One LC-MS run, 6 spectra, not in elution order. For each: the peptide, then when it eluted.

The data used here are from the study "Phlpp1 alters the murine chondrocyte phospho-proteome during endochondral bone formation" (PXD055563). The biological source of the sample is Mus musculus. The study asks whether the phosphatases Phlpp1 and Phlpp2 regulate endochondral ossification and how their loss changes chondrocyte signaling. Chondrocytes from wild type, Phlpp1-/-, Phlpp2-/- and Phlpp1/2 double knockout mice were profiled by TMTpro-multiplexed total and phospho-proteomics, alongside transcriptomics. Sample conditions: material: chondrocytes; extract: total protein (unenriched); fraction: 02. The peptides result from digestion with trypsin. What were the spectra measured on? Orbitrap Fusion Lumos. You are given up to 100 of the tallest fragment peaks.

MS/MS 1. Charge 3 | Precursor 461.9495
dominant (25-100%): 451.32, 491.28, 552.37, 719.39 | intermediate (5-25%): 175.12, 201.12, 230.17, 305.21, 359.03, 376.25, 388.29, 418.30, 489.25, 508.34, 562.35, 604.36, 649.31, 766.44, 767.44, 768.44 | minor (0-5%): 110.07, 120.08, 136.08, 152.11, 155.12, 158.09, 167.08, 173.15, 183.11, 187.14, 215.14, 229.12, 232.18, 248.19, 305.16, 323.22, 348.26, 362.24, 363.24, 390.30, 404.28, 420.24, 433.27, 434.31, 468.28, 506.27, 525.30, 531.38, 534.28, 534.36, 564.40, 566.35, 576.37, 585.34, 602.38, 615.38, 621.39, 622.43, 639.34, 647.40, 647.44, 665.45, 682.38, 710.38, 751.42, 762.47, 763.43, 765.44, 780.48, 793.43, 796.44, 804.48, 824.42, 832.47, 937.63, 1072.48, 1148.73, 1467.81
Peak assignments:
| m/z | ion |
|---|---|
| 451.32 | y1 |
| 552.37 | y2 |
| 665.45 | y3 |
| 780.48 | y4 |
| 376.25 | b1 |
| 491.28 | b2 |
| 604.36 | b3 |
| 719.39 | b4 |
| 832.47 | b5 |
| 534.36 | y2-H2O |
| 647.44 | y3-H2O |
| 762.47 | y4-H2O |
| 348.26 | a1 |
| 576.37 | a3 |
| 804.48 | a5 |
| 187.14 | int(LT-CO) |
| 201.12 | int(DI-CO) |
| 215.14 | int(LT) |
| 229.12 | int(DI) |
| 305.21 | tag ion |
Sequence: [+304.2071]-ADIDLTK[+304.2071]
Estimated confidence: probable
Other possibilities: [+304.2071]-ADLDITK[+304.2071] (unlikely)
Mass alone cannot separate the I and L versions.
RT: 72.2 min

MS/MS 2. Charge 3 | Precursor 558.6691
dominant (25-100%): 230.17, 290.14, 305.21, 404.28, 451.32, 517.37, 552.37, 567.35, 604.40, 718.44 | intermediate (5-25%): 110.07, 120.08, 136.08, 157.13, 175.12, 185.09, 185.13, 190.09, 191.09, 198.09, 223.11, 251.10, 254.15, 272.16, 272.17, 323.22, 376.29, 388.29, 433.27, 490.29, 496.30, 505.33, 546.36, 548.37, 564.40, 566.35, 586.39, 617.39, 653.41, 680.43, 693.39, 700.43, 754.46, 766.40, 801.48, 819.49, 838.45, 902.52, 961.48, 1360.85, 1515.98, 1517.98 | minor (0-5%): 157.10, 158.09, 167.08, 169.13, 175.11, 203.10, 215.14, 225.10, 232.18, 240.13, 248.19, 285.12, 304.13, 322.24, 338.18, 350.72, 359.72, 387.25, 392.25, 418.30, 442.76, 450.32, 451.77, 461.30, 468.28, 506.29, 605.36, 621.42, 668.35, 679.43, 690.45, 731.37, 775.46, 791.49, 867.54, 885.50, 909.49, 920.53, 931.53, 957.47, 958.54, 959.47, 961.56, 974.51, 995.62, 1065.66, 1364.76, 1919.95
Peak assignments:
| m/z | ion |
|---|---|
| 451.32 | y1 |
| 552.37 | y2 |
| 653.41 | y3 |
| 754.46 | y4 |
| 404.28 | b1 |
| 517.37 | b2 |
| 604.40 | b3 |
| 718.44 | b4 |
| 819.49 | b5 |
| 920.53 | b6 |
| 586.39 | b3-H2O |
| 700.43 | b4-H2O |
| 801.48 | b5-H2O |
| 902.52 | b6-H2O |
| 376.29 | a1 |
| 690.45 | a4 |
| 791.49 | a5 |
| 305.21 | tag ion |
Sequence: [+304.2071]-VLSNTTTTTK[+304.2071]
Estimated confidence: confident
Other possibilities: nothing close
RT: 60.0 min

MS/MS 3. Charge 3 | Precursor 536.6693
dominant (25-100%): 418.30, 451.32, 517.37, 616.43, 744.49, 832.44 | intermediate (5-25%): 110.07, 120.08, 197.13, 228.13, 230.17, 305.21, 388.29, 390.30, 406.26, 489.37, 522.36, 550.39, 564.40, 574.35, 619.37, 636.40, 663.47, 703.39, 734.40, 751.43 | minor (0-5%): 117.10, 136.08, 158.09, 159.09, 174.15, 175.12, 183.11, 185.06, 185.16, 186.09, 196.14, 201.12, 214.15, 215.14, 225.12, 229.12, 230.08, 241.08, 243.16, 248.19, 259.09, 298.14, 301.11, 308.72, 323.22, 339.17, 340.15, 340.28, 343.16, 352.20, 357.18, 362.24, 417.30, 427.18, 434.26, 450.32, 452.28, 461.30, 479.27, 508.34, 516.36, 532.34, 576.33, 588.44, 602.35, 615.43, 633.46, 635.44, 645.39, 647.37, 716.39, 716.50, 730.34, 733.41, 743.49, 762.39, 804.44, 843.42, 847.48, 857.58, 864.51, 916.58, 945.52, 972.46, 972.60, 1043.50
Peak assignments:
| m/z | ion |
|---|---|
| 451.32 | y1 |
| 522.36 | y2 |
| 636.40 | y3 |
| 751.43 | y4 |
| 864.51 | y5 |
| 418.30 | b1 |
| 517.37 | b2 |
| 616.43 | b3 |
| 744.49 | b4 |
| 857.58 | b5 |
| 972.60 | b6 |
| 619.37 | y3-NH3 |
| 733.41 | y4-H2O |
| 734.40 | y4-NH3 |
| 847.48 | y5-NH3 |
| 390.30 | a1 |
| 489.37 | a2 |
| 588.44 | a3 |
| 716.50 | a4 |
| 158.09 | int(NA-CO) |
| 186.09 | int(NA) |
| 201.12 | int(ID-CO) |
| 228.13 | int(VQ) |
| 229.12 | int(ID) |
| 230.08 | int(DN) |
| 301.11 | int(DNA) |
| 343.16 | int(IDN) |
| 357.18 | int(QID) |
| 305.21 | tag ion |
Sequence: [+304.2071]-LVVQIDNAK[+304.2071]
Estimated confidence: confident
Other possibilities: nothing close
RT: 84.7 min

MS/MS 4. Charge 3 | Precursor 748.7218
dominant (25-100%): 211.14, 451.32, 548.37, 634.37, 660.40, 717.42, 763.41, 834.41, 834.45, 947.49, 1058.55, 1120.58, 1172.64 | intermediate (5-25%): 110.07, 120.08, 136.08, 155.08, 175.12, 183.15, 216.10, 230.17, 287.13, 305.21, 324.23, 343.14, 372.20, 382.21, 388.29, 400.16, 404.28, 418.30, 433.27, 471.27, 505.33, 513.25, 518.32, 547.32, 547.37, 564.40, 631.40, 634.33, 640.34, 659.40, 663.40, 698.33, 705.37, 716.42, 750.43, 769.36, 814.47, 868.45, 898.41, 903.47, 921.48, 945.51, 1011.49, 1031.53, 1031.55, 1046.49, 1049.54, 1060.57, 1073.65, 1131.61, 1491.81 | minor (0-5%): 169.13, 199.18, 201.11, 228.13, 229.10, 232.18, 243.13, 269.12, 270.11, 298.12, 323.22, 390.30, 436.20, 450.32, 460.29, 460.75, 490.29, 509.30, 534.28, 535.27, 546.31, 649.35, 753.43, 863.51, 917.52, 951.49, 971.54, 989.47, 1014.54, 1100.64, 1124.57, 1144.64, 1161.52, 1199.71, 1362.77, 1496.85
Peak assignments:
| m/z | ion |
|---|---|
| 175.12 | y1 |
| 436.20 | y3 |
| 535.27 | y4 |
| 698.33 | y5 |
| 769.36 | y6 |
| 898.41 | y7 |
| 1011.49 | y8 |
| 1124.57 | y9 |
| 418.30 | b1 |
| 505.33 | b2 |
| 634.37 | b3 |
| 763.41 | b4 |
| 834.45 | b5 |
| 921.48 | b6 |
| 1049.54 | b7 |
| 1120.58 | b8 |
| 372.20 | y3-CH4SO |
| 471.27 | y4-CH4SO |
| 634.33 | y5-CH4SO |
| 705.37 | y6-CH4SO |
| 834.41 | y7-CH4SO |
| 947.49 | y8-CH4SO |
| 1131.61 | y10-CH4SO |
| 903.47 | b6-H2O |
| 1031.53 | b7-H2O |
| 390.30 | a1 |
| 269.12 | int(ASQ-H2O) |
| 287.13 | int(ASQ) |
| 136.08 | Imm-Y |
| 305.21 | tag ion |
Sequence: [+304.2071]-LSEEASQALIEAYVNM[+15.9949]R
Estimated confidence: confident
Other possibilities: nothing close
RT: 108.9 min

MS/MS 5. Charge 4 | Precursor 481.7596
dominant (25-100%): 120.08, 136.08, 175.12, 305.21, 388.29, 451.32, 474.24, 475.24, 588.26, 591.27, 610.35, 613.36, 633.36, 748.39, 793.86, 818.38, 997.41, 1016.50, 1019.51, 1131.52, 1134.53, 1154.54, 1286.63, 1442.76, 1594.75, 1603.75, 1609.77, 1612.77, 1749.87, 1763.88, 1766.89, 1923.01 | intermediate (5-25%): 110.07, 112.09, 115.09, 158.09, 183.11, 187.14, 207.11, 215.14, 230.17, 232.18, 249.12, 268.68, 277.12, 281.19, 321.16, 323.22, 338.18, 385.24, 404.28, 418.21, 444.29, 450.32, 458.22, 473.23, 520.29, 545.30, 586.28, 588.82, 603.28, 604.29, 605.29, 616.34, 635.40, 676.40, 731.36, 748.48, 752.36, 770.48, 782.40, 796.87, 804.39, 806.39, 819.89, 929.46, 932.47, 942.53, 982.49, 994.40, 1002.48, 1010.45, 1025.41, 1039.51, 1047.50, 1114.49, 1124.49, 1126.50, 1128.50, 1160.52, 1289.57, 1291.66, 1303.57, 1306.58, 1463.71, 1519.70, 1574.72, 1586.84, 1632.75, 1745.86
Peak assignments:
| m/z | ion |
|---|---|
| 175.12 | y1 |
| 338.18 | y2 |
| 770.48 | y3 |
| 942.53 | y5 |
| 545.30 | y6^2+ |
| 588.82 | y7^2+ |
| 1291.66 | y8 |
| 1463.71 | y10 |
| 633.36 | b3 |
| 748.39 | b4 |
| 418.21 | b5^2+ |
| 982.49 | b6 |
| 1039.51 | b7 |
| 1154.54 | b8 |
| 1586.84 | b9 |
| 158.09 | y1-NH3 |
| 321.16 | y2-NH3 |
| 616.34 | b3-NH3 |
| 731.36 | b4-NH3 |
| 112.09 | Imm-R-NH3 |
| 120.08 | Imm-F |
| 136.08 | Imm-Y |
| 305.21 | tag ion |
Sequence: [+304.2071]-RGDDSFGDK[+304.2071]YR
Estimated confidence: confident
Other possibilities: nothing close
RT: 44.3 min

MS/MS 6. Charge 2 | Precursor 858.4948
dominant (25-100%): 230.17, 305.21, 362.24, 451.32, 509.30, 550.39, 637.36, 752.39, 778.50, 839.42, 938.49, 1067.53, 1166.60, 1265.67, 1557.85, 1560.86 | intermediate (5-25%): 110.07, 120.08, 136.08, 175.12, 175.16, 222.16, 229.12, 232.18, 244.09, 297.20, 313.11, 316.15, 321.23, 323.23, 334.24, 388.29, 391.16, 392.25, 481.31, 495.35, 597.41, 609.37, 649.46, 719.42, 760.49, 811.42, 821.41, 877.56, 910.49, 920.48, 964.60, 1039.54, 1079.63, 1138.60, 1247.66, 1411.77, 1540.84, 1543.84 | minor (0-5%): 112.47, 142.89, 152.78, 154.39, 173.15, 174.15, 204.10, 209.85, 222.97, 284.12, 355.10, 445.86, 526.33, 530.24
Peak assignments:
| m/z | ion |
|---|---|
| 451.32 | y1 |
| 550.39 | y2 |
| 649.46 | y3 |
| 778.50 | y4 |
| 877.56 | y5 |
| 964.60 | y6 |
| 1079.63 | y7 |
| 362.24 | b1 |
| 509.30 | b2 |
| 637.36 | b3 |
| 752.39 | b4 |
| 839.42 | b5 |
| 938.49 | b6 |
| 1067.53 | b7 |
| 1166.60 | b8 |
| 1265.67 | b9 |
| 760.49 | y4-H2O |
| 821.41 | b5-H2O |
| 920.48 | b6-H2O |
| 1247.66 | b9-H2O |
| 334.24 | a1 |
| 481.31 | a2 |
| 609.37 | a3 |
| 811.42 | a5 |
| 910.49 | a6 |
| 1039.54 | a7 |
| 1138.60 | a8 |
| 229.12 | int(VE) |
| 244.09 | int(QD) |
| 316.15 | int(SVE) |
| 391.16 | int(FQD) |
| 120.08 | Imm-F |
| 305.21 | tag ion |
Sequence: [+304.2071]-GFQDSVEVVK[+304.2071]
Estimated confidence: confident
Other possibilities: nothing close
RT: 78.3 min